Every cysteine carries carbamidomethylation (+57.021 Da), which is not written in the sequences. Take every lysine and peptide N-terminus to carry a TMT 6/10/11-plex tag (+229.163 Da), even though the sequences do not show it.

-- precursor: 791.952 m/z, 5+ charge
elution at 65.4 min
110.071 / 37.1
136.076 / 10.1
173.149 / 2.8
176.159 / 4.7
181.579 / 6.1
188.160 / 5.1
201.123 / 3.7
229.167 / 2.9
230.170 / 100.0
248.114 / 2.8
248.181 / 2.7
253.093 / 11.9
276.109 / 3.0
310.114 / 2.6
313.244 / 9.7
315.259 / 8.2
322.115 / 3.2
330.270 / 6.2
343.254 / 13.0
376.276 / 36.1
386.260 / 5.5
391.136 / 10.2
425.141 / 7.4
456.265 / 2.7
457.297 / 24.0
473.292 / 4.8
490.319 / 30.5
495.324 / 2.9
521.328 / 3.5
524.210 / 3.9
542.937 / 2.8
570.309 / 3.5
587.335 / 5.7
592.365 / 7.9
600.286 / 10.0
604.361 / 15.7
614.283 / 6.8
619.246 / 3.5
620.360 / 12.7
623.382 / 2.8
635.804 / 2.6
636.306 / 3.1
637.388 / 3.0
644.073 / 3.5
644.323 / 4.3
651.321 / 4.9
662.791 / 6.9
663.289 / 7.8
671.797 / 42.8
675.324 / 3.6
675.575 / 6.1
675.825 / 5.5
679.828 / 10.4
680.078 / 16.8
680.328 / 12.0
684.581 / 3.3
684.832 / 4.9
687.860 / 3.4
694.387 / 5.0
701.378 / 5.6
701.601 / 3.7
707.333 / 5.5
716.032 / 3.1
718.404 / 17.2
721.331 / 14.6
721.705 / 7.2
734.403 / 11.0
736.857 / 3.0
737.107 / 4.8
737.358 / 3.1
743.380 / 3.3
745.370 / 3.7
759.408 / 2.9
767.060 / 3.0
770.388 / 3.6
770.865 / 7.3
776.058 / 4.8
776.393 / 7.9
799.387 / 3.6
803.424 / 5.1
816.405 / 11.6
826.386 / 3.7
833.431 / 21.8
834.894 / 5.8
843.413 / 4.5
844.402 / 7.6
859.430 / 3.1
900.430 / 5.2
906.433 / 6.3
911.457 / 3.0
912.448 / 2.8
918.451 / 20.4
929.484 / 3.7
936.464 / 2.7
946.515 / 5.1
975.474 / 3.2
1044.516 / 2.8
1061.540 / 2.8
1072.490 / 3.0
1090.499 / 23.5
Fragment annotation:
intact tag	230.170
b10-H3PO4++	671.797
H immonium	110.071
y1	376.276
y2	490.319
b2	457.297
b8-H3PO4	1090.499
y5	833.431
b6-H3PO4	918.451
y4	718.404
y3	604.361
b11-H3PO4++	721.331
b1	343.254
b3	620.360
internal DH	253.093
y5-NH3	816.405
b4	734.403
Y immonium	136.076
a1	315.259
a3	592.365
internal DGDH	425.141
b12-H3PO4++	770.865
b9-H3PO4++	614.283
b13-H3PO4++	834.894
y3-NH3	587.335
y4-NH3	701.378
y6	946.515
b5-H3PO4	803.424
y2-NH3	473.292
y6-NH3	929.484
internal KY	521.328
b7-H3PO4	975.474
internal HK	495.324
y7	1061.540
y7-NH3	1044.516
internal QHK	623.382
internal GDH	310.114
Peptide: INYNS[+79.9663]DGDHDVVQHKYS[+79.9663]S[+79.9663]HDIDNNNK - low / INYNS[+79.9663]DGDHDVVQHKY[+79.9663]S[+79.9663]SHDIDNNNK - very low / INYNS[+79.9663]DGDHDVVQHKY[+79.9663]SS[+79.9663]HDIDNNNK - very low
Localization is not certain.
Taxon: Plasmodium falciparum
Neutral mass: 3954.724 Da

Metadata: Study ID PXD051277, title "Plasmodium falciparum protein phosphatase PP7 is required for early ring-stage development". Biological source: Plasmodium falciparum 3D7. Recorded for this sample: strain: 3D7 DiCre PP7-HA:loxP; material: schizonts (saponin-lysed parasite pellet); medium: RPMI 1640 with Albumax II in human erythrocytes; extract: SMOAC phosphopeptide enrichment, basic reversed-phase fractionation; tmt channels: vehicle (DMSO) vs rapamycin-induced PP7 disruption, 5 each; fraction: fraction 4. Proteins were subjected to digestion with trypsin. Fragmentation: HCD; instrument: Orbitrap Eclipse.